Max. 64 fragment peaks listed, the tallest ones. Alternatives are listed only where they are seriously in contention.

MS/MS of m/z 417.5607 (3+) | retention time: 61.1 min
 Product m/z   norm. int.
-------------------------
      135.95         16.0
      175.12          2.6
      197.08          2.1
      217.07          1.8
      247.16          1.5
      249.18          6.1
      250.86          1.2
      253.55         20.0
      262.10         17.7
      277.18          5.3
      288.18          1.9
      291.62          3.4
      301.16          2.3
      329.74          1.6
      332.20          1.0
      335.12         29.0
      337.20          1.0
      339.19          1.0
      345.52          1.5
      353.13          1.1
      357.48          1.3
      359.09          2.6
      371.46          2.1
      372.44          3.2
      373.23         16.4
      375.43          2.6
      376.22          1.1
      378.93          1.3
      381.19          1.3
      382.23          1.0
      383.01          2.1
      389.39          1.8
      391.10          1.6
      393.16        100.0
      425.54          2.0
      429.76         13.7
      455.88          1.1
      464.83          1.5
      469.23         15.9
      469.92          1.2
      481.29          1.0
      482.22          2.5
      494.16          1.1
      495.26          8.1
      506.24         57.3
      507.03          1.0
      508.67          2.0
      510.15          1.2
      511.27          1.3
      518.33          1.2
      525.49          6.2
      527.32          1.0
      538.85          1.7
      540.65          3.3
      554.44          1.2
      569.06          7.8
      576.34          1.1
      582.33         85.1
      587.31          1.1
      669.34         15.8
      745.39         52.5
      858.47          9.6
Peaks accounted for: y1 175.12 | y2 262.10 | y3 393.16 | y3++ 197.08 | y4 506.24 | y4++ 253.55 | y5 669.34 | y5++ 335.12 | b4 469.23 | b5 582.33 | b5++ 291.62 | b6 745.39 | b6++ 373.23 | b7 858.47 | b7++ 429.76 | b8++ 495.26 | Y immonium 135.95
Best hit: HLFALYIMSR
Est. probability: 99%
Elemental formula: C59H91N15O13S
Theoretical neutral mass: 1249.6641 Da
Precursor error: -3.1 ppm
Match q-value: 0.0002
Precursor neutral mass: 1249.660 Da
Residues whose order the peaks leave open: H1-A4

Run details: Species in the dataset: Mus musculus and Rattus norvegicus. Sample details: method: Orbitrap Elite, nanoLC-MS/MS, CID top-10, positive; genotype: wild type; treatment: affinity purification with anti-GluA1-4 antibody mix. Digestion enzyme: trypsin. MS2 fragmentation method: CID. Fragments were measured at unit resolution, so match them within 0.5 m/z.